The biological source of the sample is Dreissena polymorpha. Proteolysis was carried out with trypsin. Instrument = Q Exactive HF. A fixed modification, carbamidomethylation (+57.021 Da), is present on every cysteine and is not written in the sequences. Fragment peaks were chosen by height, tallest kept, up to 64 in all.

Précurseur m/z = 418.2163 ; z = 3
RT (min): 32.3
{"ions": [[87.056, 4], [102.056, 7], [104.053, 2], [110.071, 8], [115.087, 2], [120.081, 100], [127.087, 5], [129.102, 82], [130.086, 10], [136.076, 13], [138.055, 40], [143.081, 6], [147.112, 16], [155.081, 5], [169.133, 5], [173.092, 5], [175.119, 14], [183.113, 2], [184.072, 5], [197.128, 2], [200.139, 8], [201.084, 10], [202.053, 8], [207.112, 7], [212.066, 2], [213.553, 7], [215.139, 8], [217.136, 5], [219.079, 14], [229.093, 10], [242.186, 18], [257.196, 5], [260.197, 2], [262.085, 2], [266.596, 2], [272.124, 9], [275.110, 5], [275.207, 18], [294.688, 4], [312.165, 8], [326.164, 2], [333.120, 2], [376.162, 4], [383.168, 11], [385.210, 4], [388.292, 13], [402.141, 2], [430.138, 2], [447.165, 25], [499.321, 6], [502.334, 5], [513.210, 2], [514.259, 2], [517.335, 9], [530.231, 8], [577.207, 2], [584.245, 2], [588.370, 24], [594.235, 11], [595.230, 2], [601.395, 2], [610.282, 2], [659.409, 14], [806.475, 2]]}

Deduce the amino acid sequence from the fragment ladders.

The 3+ precursor at m/z 418.2163 corresponds to a neutral mass of 1251.627 Da.

Stepping through the y ions from the C-terminus, beginning from water plus a proton (19.018):
y1 147.112: +128.094 = K
y2 275.207: +128.095 = K
y3 388.292: +113.085 = L/I
y4 517.335: +129.043 = E
y5 588.370: +71.035 = A
y6 659.409: +71.039 = A
y7 806.475: +147.066 = F
MH+ - last y ion: 446.16 = a gap, left open

In the b series, reading runs from the N-terminus and begins at a proton (1.007):
b2 219.079: +218.072 = a mass that would fit A + M(+15.99), or M + S
b3 333.120: +114.041 = N
b4 447.165: +114.045 = N
b5 594.235: +147.070 = F

Partial sequence: [gap 218.072]NNFAAELKK. Leu and Ile weigh the same, so both are written L.

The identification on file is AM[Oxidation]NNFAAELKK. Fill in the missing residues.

AM[Oxidation] weighs 218.073, for the gap of 218.072.
Peptide mass: 1251.628 Da (calculated).

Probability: 0.99
Peak assignments:
- N immonium, 87.056
- E immonium, 102.056
- M immonium, 104.053
- internal-AA-CO, 115.087
- F immonium, 120.081
- y1-H2O, 129.102
- y1-NH3, 130.086
- internal-AA, 143.081
- y1, 147.112
- b2-CH4SO, 155.081
- b2, 219.079
- internal-NN, 229.093
- internal-LK, 242.186
- y2-H2O, 257.196
- internal-M[Oxidation]N, 262.085
- internal-AAE, 272.124
- y2, 275.207
- y5++, 294.688
- b3, 333.120
- internal-NNF, 376.162
- b4-CH4SO, 383.168
- internal-AAEL, 385.210
- y3, 388.292
- b4-NH3, 430.138
- b4, 447.165
- y4-H2O, 499.321
- y4, 517.335
- b5-CH4SO, 530.231
- b5-NH3, 577.207
- y5, 588.370
- b5, 594.235
- y6, 659.409
- y7, 806.475